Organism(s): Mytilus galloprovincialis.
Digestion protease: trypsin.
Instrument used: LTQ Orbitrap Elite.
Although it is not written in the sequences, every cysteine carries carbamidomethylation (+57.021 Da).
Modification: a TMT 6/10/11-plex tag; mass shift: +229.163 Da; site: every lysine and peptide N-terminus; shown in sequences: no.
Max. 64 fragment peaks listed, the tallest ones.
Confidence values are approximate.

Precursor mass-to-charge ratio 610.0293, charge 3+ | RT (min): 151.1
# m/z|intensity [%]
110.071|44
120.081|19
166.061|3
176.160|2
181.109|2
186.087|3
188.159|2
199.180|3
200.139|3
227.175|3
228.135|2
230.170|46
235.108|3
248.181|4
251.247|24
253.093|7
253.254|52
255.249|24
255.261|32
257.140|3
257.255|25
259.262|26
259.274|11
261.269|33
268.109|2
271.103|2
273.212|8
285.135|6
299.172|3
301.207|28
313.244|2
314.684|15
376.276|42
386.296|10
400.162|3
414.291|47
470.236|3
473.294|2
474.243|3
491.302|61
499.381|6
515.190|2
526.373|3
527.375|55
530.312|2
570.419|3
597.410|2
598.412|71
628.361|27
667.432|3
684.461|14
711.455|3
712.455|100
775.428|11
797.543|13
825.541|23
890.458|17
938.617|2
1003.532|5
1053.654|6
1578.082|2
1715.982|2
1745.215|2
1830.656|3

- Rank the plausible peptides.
  AILANLIDFHDK 0.99

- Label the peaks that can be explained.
  110.07: imm H
120.08: imm F
186.09: AN internal
199.18: IL-28 internal
200.14: NL-28 internal
227.18: IL internal
228.14: NL internal
230.17: cleaved tag
253.09: HD internal
257.14: FH-28 internal
273.21: a1
285.14: FH internal
299.17: LAN internal
301.21: b1
314.68: y3^2
376.28: y1
386.30: a2
400.16: DFH internal
414.29: b2
473.29: y2-18
491.30: y2
499.38: a3
515.19: DFHD internal
527.38: b3
570.42: a4
598.41: b4
628.36: y3
684.46: a5
712.46: b5
775.43: y4
797.54: a6
825.54: b6
890.46: y5
938.62: b7
1003.53: y6
1053.65: b8